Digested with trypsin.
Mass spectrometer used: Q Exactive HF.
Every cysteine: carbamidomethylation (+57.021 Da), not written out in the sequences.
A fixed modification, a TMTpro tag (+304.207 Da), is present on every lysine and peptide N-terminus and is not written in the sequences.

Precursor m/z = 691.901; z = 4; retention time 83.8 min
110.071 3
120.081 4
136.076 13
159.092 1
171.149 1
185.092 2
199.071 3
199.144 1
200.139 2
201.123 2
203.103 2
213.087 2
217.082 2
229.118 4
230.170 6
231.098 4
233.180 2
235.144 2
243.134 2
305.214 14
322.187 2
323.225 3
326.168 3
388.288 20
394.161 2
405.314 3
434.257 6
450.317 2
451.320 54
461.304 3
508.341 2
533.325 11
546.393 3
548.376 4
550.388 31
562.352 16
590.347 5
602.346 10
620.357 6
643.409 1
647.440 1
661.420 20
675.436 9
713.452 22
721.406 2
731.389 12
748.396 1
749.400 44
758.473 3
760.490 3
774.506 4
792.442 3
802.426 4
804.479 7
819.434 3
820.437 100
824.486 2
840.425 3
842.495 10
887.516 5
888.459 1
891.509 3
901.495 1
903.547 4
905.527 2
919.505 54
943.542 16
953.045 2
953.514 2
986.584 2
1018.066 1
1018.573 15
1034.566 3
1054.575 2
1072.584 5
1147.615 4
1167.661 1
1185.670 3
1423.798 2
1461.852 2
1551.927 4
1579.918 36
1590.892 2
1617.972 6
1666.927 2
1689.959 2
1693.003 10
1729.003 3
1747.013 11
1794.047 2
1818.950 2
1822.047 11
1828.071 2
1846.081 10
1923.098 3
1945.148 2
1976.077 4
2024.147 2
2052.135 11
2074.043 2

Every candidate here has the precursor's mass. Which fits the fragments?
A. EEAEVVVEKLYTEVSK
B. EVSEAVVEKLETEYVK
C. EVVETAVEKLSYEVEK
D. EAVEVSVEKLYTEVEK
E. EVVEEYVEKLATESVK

Choose B, EVSEAVVEKLETEYVK.

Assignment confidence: high, 99%
Fragment annotation:
- 136.08: imm(Y)
- 171.15: internal VV-CO
- 199.07: internal SE-H2O
- 199.14: internal VV
- 201.12: internal VE-CO
- 203.10: internal ET-CO
- 213.09: internal ET-H2O
- 217.08: internal SE
- 229.12: internal VE
- 231.10: internal ET
- 243.13: internal LE
- 305.21: tag ion
- 394.16: internal TEY
- 434.26: b1
- 451.32: y1
- 533.33: b2
- 546.39: internal KL
- 550.39: y2
- 562.35: internal EK
- 602.35: b3-H2O
- 620.36: b3
- 643.41: internal VEK-H2O
- 661.42: internal VEK
- 675.44: internal EKL
- 713.45: y3
- 721.41: a4
- 731.39: b4-H2O
- 749.40: b4
- 760.49: internal VVEK
- 774.51: internal VEKL
- 792.44: a5
- 802.43: b5-H2O
- 804.48: internal EKLE
- 820.44: b5
- 824.49: y4-H2O
- 842.50: y4
- 891.51: a6
- 901.50: b6-H2O
- 919.51: b6
- 943.54: y5
- 953.05: b12-H2O++
- 1018.07: b13-NH3++
- 1018.57: b7
- 1054.58: y6-H2O
- 1072.58: y6
- 1147.62: b8
- 1167.66: y7-H2O
- 1185.67: y7
- 1551.93: a9
- 1579.92: b9
- 1617.97: y8
- 1693.00: b10
- 1729.00: y9-H2O
- 1747.01: y9
- 1794.05: a11
- 1822.05: b11
- 1828.07: y10-H2O
- 1846.08: y10
- 1923.10: b12
- 1945.15: y11
- 2024.15: a13
- 2052.14: b13